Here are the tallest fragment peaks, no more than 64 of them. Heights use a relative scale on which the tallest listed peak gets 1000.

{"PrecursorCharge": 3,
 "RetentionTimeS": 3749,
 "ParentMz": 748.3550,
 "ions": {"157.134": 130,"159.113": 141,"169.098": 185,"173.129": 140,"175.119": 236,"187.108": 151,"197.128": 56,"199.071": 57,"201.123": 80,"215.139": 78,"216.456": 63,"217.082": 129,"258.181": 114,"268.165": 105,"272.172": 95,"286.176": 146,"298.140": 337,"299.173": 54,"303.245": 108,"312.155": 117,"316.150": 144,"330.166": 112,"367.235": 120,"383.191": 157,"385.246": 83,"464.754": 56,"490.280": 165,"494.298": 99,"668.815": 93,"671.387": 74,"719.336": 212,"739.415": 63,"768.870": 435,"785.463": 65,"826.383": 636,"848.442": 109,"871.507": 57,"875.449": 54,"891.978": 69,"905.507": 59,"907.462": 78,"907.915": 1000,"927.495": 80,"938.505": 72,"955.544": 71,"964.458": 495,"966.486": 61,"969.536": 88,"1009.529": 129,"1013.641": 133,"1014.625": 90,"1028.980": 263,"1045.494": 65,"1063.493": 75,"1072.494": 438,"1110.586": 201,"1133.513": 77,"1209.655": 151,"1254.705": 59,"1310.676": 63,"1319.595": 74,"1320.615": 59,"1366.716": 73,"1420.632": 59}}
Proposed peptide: VSELYDVTWEEMRDK(+56.03)MR
Confidence: 90%
Modifications: propionylation on K15 | Backbone bonds with an ion: 10 of 16 | From protein: ER membrane protein complex subunit 2 (EMC2, Q15006) | Taxon: Homo sapiens | Neutral mass: 2242.043 Da | Order not fixed by the main ion series: W9-D14, K15-M16
Fragment assignments:
159.113	a2
169.098	b2-H2O
173.129	int VT-CO
175.119	y1
187.108	b2
199.071	int SE-H2O
201.123	int VT
217.082	int SE
298.140	b3-H2O
312.155	int SEL-H2O
316.150	b3
330.166	int SEL
490.280	y3
668.815	y9(2+)
719.336	y10(2+)
768.870	y11(2+)
826.383	y12(2+)
907.915	y13(2+)
964.458	y14(2+)
1028.980	y15(2+)
1063.493	y16-H2O(2+)
1072.494	y16(2+)
1133.513	y8-NH3
1319.595	y9-NH3
1420.632	y10-NH3

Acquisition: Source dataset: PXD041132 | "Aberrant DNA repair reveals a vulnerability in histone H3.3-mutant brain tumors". The sample material stems from Homo sapiens. Sample conditions: strain: U2OS; material: cells (histone gel bands from total extract). enzyme=trypsin. Fragment spectra were generated by HCD and measured on Q Exactive HF.